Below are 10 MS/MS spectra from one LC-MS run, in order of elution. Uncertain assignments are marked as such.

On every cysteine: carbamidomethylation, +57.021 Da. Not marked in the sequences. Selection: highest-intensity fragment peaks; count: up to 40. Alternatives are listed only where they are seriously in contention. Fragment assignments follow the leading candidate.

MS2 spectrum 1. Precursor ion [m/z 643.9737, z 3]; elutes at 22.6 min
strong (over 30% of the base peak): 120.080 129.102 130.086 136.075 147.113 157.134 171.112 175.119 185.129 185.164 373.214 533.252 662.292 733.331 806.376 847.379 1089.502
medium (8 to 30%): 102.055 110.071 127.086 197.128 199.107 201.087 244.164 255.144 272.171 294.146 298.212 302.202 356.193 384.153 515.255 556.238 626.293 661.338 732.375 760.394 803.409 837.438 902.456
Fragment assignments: 175.119: y1, 533.252: y4, 662.292: y5, 733.331: y6, 847.379: y7, 185.129: b2, 298.212: b3, 837.438: b8, 356.193: y3-NH3, 157.134: a2, 171.112: int. TP-CO, 199.107: int. TP, 201.087: int. AE, 102.055: imm(E), 110.071: imm(H)
Likeliest peptide: ALLVHSDTPM[Oxidation]NAECPTR picked at isotope +2, probability 0.99
Backbone bonds with an ion: 8 of 16

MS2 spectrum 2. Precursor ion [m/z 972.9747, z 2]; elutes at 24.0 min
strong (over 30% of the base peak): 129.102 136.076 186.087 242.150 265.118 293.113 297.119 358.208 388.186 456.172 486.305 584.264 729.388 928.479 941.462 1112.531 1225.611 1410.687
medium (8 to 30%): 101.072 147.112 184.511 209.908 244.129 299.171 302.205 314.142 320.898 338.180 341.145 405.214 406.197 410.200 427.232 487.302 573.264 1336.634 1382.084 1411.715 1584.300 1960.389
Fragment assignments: 147.112: y1, 358.208: y3, 486.305: y4, 729.388: y7, 941.462: y9, 1112.531: y11, 1225.611: y12, 1410.687: y14, 293.113: b2, 406.197: b3, 129.102: y1-H2O, 244.129: y2-NH3, 1336.634: y13-NH3, 388.186: b3-H2O, 573.264: b5-H2O, 265.118: a2, 186.087: int. QG, 242.150: int. LQ, 299.171: int. LQG, 314.142: int. QGQ, 341.145: int. PDGA, 405.214: int. YLQ, 427.232: int. LQGQ, 456.172: int. PDGAD, 584.264: int. PDGADK, 101.072: imm(Q), 136.076: imm(Y)
Likeliest peptide: EYLQGQIGNPDGADKPNK picked at isotope +1, probability 0.99
Backbone bonds with an ion: 10 of 17

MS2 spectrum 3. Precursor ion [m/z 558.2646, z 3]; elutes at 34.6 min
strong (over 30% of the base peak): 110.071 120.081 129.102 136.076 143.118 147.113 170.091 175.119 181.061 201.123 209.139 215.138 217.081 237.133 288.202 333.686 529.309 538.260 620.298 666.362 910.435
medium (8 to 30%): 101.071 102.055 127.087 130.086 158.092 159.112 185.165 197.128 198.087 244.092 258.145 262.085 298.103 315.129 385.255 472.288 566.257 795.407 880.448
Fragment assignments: 175.119: y1, 288.202: y2, 385.255: y3, 472.288: y4, 529.309: y5, 666.362: y6, 333.686: y6^2+, 795.407: y7, 910.435: y8, 620.298: y11^2+, 262.085: b2, 158.092: y1-NH3, 198.087: b2-CH4SO, 201.123: int. LS, 217.081: int. SE, 258.145: int. GLS, 102.055: imm(E), 110.071: imm(H)
Likeliest peptide: NM[Oxidation]GLSEIDEHGSPLR picked at isotope +2, probability 0.98
Backbone bonds with an ion: 10 of 14

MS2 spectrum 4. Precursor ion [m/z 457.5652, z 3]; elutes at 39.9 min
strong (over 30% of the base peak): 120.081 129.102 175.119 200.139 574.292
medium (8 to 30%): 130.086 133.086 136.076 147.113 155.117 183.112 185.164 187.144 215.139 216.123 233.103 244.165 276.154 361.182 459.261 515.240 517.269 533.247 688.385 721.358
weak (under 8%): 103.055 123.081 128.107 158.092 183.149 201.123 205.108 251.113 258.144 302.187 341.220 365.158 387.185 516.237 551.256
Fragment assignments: 175.119: y1, 361.182: y3, 517.269: y5, 574.292: y6, 721.358: y7, 251.113: b2, 365.158: b4, 551.256: b6, 158.092: y1-NH3, 233.103: b2-H2O, 533.247: b6-H2O, 120.081: imm(F)
Likeliest peptide: [Acetyl]-AHGGVSVFGGVGER, probability 0.85
Precursor mass error: -0.1 ppm; Backbone bonds with an ion: 8 of 13

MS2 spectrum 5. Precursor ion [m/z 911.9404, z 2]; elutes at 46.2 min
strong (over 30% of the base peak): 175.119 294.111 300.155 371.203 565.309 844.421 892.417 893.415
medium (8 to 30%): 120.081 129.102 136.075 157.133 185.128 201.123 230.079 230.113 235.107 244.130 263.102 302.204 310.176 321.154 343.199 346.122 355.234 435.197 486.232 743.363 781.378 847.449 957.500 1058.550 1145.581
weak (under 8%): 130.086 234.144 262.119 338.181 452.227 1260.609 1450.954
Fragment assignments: 234.144: y2, 371.203: y3, 486.232: y4, 743.363: y7, 844.421: y8, 957.500: y9, 1058.550: y10, 1145.581: y11, 1260.609: y12, 185.128: b2, 300.155: b3, 129.102: y1-H2O, 130.086: y1-NH3, 157.133: a2, 120.081: imm(F)
Likeliest peptide: LADFNDSTLTGTVDHSK picked at isotope +2, probability 0.99
Backbone bonds with an ion: 11 of 16

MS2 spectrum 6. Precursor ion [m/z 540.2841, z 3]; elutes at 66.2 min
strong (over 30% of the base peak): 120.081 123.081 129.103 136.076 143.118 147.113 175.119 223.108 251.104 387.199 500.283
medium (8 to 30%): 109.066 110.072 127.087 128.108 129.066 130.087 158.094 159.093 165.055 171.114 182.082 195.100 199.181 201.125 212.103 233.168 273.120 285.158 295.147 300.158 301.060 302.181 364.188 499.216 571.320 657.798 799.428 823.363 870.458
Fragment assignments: 175.119: y1, 387.199: y3, 500.283: y4, 571.320: y5, 799.428: y7, 870.458: y8, 251.104: b2, 364.188: b3, 158.094: y1-NH3, 273.120: y2-NH3, 223.108: a2, 212.103: int. PN, 300.158: int. ADL, 499.216: int. PNTAD, 136.076: imm(Y)
Likeliest peptide: SYLAPNTADLALPDR picked at isotope +2, probability 0.99
Backbone bonds with an ion: 8 of 14

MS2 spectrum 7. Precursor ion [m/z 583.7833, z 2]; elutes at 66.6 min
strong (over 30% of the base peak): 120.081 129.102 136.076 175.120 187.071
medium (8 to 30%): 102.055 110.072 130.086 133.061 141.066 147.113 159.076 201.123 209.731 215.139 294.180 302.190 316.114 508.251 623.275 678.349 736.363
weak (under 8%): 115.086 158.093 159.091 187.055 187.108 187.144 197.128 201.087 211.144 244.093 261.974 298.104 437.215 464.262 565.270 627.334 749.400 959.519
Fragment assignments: 175.120: y1, 437.215: y3, 508.251: y4, 623.275: y5, 736.363: y6, 187.071: b2, 316.114: b3, 158.093: y1-NH3, 298.104: b3-H2O, 159.076: a2, 102.055: imm(E), 120.081: imm(F)
Likeliest peptide: GEEILDAFDR picked at isotope +2, probability 0.99
Backbone bonds with an ion: 7 of 9

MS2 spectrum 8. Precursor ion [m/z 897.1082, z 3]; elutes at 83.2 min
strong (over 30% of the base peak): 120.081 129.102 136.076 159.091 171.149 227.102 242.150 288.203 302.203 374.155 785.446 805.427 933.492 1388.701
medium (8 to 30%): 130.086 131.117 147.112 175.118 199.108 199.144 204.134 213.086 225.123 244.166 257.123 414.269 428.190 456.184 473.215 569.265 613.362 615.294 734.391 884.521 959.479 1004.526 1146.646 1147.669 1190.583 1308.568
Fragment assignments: 175.118: y1, 734.391: y6, 805.427: y7, 933.492: y8, 1004.526: y9, 1190.583: y11, 120.081: imm(F)
Likeliest peptide: IN[Deamidated]GGSTDPGKENVVQDAAQAVFNAQR picked at isotope +2, probability 0.50 / INGGSTDPGKEN[Deamidated]VVQDAAQAVFNAQR picked at isotope +2, probability 0.05

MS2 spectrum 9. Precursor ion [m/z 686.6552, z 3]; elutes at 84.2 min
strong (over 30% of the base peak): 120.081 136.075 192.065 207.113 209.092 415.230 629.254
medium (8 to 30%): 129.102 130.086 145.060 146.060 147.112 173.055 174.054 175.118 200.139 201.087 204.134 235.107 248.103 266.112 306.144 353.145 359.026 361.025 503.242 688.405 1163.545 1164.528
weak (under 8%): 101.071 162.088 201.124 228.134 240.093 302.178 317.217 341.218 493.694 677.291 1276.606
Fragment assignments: 147.112: y1, 204.134: y2, 317.217: y3, 1163.545: y10, 235.107: b2, 306.144: b3, 129.102: y1-H2O, 130.086: y1-NH3, 201.124: y4-NH3^2+, 207.113: a2, 101.071: imm(Q), 120.081: imm(F), 136.075: imm(Y)
Likeliest peptide: SFAEAM[Oxidation]QIGCEVYHTLGK picked at isotope +1, probability 0.90
Backbone bonds with an ion: 6 of 17

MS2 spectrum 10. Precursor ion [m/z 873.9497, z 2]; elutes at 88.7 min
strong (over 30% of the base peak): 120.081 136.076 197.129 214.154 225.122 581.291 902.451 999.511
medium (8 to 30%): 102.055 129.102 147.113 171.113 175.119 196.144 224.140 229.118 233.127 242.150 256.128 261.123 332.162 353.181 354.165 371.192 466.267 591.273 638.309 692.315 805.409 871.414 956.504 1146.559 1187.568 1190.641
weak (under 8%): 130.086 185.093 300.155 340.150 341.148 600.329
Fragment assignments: 147.113: y1, 591.273: y6, 692.315: y7, 805.409: y8, 902.451: y9, 999.511: y10, 242.150: b2, 371.192: b3, 129.102: y1-H2O, 130.086: y1-NH3, 224.140: b2-H2O, 225.122: b2-NH3, 353.181: b3-H2O, 354.165: b3-NH3, 466.267: b4-H2O, 581.291: b5-H2O, 214.154: a2, 229.118: int. ID, 102.055: imm(E), 120.081: imm(F)
Likeliest peptide: QLEIDFPPLTGGDQSK picked at isotope +2, probability 0.99
Backbone bonds with an ion: 8 of 15

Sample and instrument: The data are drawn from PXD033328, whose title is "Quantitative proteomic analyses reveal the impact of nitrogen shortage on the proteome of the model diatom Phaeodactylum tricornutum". The biological source of the sample is Phaeodactylum tricornutum. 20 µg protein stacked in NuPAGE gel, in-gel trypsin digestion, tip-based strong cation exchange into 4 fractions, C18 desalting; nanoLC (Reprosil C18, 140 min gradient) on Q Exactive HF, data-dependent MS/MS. The sample: strain: Pt1 CCMP2561; material: cells; time: 7 days. The peptides come from proteins digested with trypsin. The spectra come from Q Exactive HF, and fragmentation was by HCD.